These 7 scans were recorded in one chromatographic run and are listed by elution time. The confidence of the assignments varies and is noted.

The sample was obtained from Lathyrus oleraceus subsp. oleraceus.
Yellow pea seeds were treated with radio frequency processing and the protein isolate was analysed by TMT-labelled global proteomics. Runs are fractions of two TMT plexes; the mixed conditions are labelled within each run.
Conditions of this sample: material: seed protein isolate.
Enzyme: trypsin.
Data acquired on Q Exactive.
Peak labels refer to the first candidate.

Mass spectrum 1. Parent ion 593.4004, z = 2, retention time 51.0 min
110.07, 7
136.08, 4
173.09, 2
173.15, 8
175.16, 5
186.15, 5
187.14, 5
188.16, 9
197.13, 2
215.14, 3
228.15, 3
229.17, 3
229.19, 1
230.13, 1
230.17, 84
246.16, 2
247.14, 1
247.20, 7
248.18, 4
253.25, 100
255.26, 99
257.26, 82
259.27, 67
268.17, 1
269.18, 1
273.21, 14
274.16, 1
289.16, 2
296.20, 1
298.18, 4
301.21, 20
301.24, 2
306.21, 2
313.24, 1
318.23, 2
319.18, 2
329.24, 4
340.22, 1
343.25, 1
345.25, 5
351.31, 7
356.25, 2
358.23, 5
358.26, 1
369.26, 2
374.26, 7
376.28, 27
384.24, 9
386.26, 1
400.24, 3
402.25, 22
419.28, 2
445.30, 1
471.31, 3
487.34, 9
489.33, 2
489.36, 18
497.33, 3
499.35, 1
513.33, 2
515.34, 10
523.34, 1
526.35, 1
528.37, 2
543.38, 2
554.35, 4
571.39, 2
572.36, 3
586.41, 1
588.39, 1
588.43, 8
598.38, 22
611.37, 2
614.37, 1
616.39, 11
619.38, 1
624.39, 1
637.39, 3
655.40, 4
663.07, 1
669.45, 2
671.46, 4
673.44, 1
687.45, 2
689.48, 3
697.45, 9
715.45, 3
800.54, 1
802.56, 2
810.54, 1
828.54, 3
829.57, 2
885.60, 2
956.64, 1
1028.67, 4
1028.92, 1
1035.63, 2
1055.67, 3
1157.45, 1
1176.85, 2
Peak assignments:
- 376.28: y1 +K(+229.16)
- 489.36: y2 +L
- 588.43: y3 +V
- 671.46: y4 +T(-18.01)
- 885.60: y6 +TL
- 301.21: b1 +(+229.16)-A
- 402.25: b2 +T
- 515.34: b3 +L
- 598.38: b4 +T(-18.01)
- 697.45: b5 +V
- 810.54: b6 +L
- 358.26: y1-H2O
- 384.24: b2-H2O
- 497.33: b3-H2O
- 273.21: a1
- 374.26: a2
- 487.34: a3
- 669.45: a5
- 296.20: LT(-18.01)V internal
- 298.18: TLT(-18.01) internal
- 230.17: intact tag
Call: (+229.16)-ATLT(-18.01)VLK(+229.16) [75%]; (+229.16)-AT(-18.01)LTVLK(+229.16) [15%]
Observed mass: 1184.786 Da

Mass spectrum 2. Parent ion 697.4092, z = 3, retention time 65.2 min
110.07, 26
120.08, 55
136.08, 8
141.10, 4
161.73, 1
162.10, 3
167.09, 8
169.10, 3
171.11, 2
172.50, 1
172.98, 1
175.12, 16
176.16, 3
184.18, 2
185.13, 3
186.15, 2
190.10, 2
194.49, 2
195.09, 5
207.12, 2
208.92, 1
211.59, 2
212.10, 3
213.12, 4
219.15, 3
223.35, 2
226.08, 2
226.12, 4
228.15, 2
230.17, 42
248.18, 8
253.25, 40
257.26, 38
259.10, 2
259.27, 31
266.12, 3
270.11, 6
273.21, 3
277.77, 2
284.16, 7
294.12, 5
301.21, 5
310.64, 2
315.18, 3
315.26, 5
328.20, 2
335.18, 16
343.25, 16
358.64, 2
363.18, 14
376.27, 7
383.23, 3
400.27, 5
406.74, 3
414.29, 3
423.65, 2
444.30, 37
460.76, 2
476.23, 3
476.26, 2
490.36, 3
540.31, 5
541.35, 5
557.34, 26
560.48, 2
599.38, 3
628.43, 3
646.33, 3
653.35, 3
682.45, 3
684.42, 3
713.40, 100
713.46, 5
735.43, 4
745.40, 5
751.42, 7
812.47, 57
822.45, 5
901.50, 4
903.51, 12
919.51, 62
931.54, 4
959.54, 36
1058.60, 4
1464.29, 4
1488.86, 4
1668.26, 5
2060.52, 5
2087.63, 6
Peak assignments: no assignments
Call: unknown
Observed mass: 2089.206 Da

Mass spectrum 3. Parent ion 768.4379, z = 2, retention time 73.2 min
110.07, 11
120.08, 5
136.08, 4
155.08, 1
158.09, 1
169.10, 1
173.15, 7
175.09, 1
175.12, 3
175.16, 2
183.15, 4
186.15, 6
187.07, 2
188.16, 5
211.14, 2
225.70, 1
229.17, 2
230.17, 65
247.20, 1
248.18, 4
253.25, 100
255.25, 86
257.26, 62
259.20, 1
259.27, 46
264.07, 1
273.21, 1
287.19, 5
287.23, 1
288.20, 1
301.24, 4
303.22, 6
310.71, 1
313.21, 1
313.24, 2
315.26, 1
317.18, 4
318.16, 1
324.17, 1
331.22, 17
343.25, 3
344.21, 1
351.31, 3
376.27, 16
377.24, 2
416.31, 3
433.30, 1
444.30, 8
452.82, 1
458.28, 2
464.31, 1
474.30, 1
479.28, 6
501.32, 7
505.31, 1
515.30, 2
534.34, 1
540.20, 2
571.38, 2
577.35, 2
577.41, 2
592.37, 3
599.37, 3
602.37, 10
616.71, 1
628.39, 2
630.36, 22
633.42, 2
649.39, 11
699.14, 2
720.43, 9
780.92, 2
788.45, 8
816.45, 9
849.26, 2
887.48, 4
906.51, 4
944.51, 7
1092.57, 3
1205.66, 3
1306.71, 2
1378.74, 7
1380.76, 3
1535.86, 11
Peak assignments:
- 376.27: y1 +K[+229.1629]
- 479.28: y2 +C
- 592.37: y3 +L
- 649.39: y4 +G
- 720.43: y5 +A
- 906.51: y6 +W
- 1092.57: y8 +GE
- 1205.66: y9 +L
- 331.22: b1 +[+229.1629]-T
- 444.30: b2 +L
- 501.32: b3 +G
- 630.36: b4 +E
- 816.45: b5 +W
- 887.48: b6 +A
- 944.51: b7 +G
- 303.22: a1
- 416.31: a2
- 602.37: a4
- 788.45: a5
- 1535.86: prec
- 230.17: intact tag
Call: [+229.1629]-TLGEWAGLCK[+229.1629] [90%]
Observed mass: 1534.861 Da

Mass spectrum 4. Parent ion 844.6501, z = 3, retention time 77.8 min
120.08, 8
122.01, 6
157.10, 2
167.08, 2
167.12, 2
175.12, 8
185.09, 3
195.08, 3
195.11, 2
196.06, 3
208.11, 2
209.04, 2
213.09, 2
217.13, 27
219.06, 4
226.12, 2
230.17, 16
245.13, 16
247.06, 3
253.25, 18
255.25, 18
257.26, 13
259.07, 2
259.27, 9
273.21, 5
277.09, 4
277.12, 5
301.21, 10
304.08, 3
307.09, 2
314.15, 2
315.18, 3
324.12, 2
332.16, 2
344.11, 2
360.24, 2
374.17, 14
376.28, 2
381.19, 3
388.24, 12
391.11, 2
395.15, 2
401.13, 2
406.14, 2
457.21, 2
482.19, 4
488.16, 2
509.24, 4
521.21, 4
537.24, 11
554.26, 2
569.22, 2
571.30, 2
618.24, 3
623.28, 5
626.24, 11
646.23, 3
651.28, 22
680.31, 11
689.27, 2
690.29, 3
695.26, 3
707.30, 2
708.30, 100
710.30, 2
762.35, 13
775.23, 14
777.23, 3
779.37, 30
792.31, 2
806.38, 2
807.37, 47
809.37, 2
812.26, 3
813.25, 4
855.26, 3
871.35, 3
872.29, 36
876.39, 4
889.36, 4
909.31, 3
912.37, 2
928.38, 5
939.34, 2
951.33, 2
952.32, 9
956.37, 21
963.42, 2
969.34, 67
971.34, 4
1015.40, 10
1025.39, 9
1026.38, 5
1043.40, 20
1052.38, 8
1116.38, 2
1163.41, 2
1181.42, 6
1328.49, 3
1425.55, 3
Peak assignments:
- 175.12: y1 +R
- 324.12: y2 +C[+45.9877]
- 395.15: y3 +A
- 482.19: y4 +S
- 569.22: y5 +S
- 626.24: y6 +G
- 775.23: y7 +C[+45.9877]
- 872.29: y8 +P
- 969.34: y9 +P
- 1116.38: y10 +M[+15.9949]
- 301.21: b1 +[+229.1629]-A
- 388.24: b2 +S
- 537.24: b3 +C[+45.9877]
- 651.28: b4 +N
- 708.30: b5 +G
- 807.37: b6 +V
- 956.37: b7 +C[+45.9877]
- 1043.40: b8 +S
- 307.09: y2-NH3
- 855.26: y8-NH3
- 951.33: y9-H2O
- 952.32: y9-NH3
- 1052.38: y10-CH4SO
- 1181.42: y11-CH4SO
- 1328.49: y12-CH4SO
- 1425.55: y13-CH4SO
- 690.29: b5-H2O
- 939.34: b7-NH3
- 1025.39: b8-H2O
- 1026.38: b8-NH3
- 273.21: a1
- 360.24: a2
- 509.24: a3
- 623.28: a4
- 680.31: a5
- 779.37: a6
- 928.38: a7
- 1015.40: a8
- 157.10: GV internal
- 167.08: SP-H2O internal
- 167.12: PP-CO internal
- 185.09: SP internal
- 195.11: PP internal
- 217.13: PF-CO internal
- 219.06: PC[+45.9877]-CO internal
- 245.13: PF internal
- 247.06: PC[+45.9877] internal
- 259.07: EM[+15.9949]-H2O internal
- 277.09: EM[+15.9949] internal
- 277.12: FE internal
- 304.08: PC[+45.9877]G internal
- 314.15: SPF-H2O internal
- 332.16: SPF internal
- 344.11: PPC[+45.9877] internal
- 374.17: PFE internal
- 391.11: PC[+45.9877]GS internal
- 401.13: PPC[+45.9877]G internal
- 488.16: PPC[+45.9877]GS internal
- 120.08: imm. F
- 230.17: intact tag
Call: [+229.1629]-ASC[+45.9877]NGVC[+45.9877]SPFEM[+15.9949]PPC[+45.9877]GSSAC[+45.9877]R [90%]
Observed mass: 2530.928 Da

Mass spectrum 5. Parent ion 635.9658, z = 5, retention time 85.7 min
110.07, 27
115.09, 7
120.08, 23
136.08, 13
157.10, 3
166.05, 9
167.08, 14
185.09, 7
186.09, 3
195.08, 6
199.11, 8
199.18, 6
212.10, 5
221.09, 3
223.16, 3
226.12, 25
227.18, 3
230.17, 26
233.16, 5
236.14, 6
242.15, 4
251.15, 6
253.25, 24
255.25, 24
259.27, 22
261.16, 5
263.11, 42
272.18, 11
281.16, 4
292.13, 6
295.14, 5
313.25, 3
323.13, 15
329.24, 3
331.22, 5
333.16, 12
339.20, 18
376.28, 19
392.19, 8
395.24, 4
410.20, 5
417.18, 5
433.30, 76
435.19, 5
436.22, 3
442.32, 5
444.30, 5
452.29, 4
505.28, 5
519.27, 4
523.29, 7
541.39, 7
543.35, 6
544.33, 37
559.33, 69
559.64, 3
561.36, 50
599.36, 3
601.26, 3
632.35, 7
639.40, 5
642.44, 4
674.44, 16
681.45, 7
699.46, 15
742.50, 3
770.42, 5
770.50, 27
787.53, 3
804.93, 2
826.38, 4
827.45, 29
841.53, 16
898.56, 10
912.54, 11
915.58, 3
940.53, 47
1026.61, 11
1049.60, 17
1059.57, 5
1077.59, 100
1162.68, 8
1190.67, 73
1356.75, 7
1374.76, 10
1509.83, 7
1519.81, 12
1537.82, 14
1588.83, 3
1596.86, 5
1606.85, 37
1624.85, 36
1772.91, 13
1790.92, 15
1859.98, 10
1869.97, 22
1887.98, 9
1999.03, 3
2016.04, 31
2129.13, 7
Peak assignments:
- 376.28: y1 +K(+229.16)
- 433.30: y2 +G
- 561.36: y3 +Q
- 674.44: y4 +I
- 787.53: y5 +I
- 331.22: b1 +(+229.16)-T
- 444.30: b2 +I
- 559.33: b3 +D
- 770.42: b5 +PN
- 827.45: b6 +G
- 940.53: b7 +L
- 1077.59: b8 +H
- 1190.67: b9 +L
- 1374.76: b11 +PS
- 1537.82: b12 +Y
- 1624.85: b13 +S
- 1790.92: b15 +PS(-18.01)
- 1887.98: b16 +P
- 2016.04: b17 +Q
- 2129.13: b18 +L
- 543.35: y3-H2O
- 544.33: y3-NH3
- 770.50: y5-NH3
- 1059.57: b8-H2O
- 1356.75: b11-H2O
- 1519.81: b12-H2O
- 1606.85: b13-H2O
- 1772.91: b15-H2O
- 1869.97: b16-H2O
- 912.54: a7
- 1162.68: a9
- 1509.83: a12
- 1596.86: a13
- 1859.98: a16
- 157.10: PS-CO internal
- 167.08: PS(-18.01) internal
- 185.09: PS internal
- 186.09: QG internal
- 199.18: LI-CO internal
- 212.10: PN internal
- 223.16: LH-CO internal
- 226.12: PQ internal
- 227.18: LI internal
- 233.16: IF-CO internal
- 242.15: QL internal
- 251.15: LH internal
- 261.16: IF internal
- 295.14: S(-18.01)PQ internal
- 339.20: PQL internal
- 392.19: PS(-18.01)PQ internal
- 417.18: YSPS(-18.01) internal
- 435.19: PSYS internal
- 452.29: PQLI internal
- 505.28: PS(-18.01)PQL internal
- 519.27: PNGLH internal
- 599.36: PQLIF internal
- 601.26: PSYSPS(-18.01) internal
- 632.35: PNGLHL internal
- 110.07: imm. H
- 120.08: imm. F
- 136.08: imm. Y
- 230.17: intact tag
Call: (+229.16)-TIDPNGLHLPSYSPS(-18.01)PQLIFIIQGK(+229.16) [50%]; (+229.16)-TIDPNGLHLPSYS(-18.01)PSPQLIFIIQGK(+229.16) [35%]
Observed mass: 3174.793 Da

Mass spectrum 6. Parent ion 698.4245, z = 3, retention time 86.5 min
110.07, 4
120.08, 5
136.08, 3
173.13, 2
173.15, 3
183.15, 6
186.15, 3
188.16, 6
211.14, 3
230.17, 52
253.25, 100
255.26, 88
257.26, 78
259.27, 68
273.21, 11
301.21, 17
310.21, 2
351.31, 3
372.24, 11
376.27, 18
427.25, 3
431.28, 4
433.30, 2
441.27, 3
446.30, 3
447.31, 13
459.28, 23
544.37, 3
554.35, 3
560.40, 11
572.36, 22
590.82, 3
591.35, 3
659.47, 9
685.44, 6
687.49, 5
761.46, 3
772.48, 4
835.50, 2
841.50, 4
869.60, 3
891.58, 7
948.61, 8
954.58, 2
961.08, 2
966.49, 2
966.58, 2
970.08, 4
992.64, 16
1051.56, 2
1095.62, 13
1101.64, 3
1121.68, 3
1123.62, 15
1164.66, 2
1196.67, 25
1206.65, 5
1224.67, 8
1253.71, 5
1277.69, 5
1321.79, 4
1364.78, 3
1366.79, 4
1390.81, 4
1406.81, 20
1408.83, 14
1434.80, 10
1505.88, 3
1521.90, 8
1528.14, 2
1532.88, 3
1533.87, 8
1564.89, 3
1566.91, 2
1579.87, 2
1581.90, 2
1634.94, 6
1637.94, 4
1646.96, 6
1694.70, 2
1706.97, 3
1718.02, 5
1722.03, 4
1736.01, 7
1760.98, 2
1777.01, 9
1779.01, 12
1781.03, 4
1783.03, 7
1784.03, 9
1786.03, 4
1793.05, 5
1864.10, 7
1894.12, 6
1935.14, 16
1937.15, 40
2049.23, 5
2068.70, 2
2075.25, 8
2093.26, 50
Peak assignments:
- 376.27: y1 +K(+229.16)
- 447.31: y2 +A
- 560.40: y3 +L
- 659.47: y4 +V
- 869.60: y6 +PI
- 1121.68: y8 +E(+21.98)T
- 1321.79: y10 +SL
- 1408.83: y11 +S
- 1521.90: y12 +L
- 761.46: y12++
- 1722.03: y14 +SI
- 1793.05: y15 +A
- 301.21: b1 +(+229.16)-A
- 372.24: b2 +A
- 459.28: b3 +S
- 572.36: b4 +I
- 685.44: b5 +L
- 772.48: b6 +S
- 1123.62: b9 +SLE(+21.98)
- 1224.67: b10 +T
- 1434.80: b12 +PI
- 1533.87: b13 +V
- 1646.96: b14 +L
- 1390.81: y11-H2O
- 441.27: b3-H2O
- 554.35: b4-H2O
- 841.50: b7-H2O
- 954.58: b8-H2O
- 1206.65: b10-H2O
- 273.21: a1
- 431.28: a3
- 544.37: a4
- 1095.62: a9
- 1196.67: a10
- 1406.81: a12
- 1505.88: a13
- 2093.26: prec
- 310.21: PIV internal
- 230.17: intact tag
Call: (+229.16)-AASILSSLETPIVLAK(+229.16) and a sodium ion in place of a proton (+21.982 Da), position not fixed by the fragments [90%]
Taxon: Pisum sativum
Observed mass: 2092.252 Da

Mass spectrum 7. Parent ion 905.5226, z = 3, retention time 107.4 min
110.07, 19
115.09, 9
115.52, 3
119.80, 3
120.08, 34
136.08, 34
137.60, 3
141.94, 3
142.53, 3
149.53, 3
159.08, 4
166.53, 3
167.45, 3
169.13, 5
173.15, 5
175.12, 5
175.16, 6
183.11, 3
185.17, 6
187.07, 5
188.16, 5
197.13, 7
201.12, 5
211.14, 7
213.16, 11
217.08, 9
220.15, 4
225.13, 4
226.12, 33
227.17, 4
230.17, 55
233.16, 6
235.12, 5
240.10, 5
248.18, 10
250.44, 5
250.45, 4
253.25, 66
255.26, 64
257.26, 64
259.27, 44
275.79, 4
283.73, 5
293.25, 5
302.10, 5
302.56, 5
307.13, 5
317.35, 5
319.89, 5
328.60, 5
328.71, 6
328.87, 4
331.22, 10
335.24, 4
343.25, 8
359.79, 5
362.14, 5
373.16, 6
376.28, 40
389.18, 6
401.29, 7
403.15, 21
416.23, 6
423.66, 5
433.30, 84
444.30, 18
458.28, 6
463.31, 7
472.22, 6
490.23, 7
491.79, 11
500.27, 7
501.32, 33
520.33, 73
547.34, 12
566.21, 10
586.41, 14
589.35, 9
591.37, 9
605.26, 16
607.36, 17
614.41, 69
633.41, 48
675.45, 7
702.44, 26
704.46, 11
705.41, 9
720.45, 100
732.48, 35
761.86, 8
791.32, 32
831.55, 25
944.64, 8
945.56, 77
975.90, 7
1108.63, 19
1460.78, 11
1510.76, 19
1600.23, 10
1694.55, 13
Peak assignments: no assignments
Call: unassigned
Observed mass: 2713.546 Da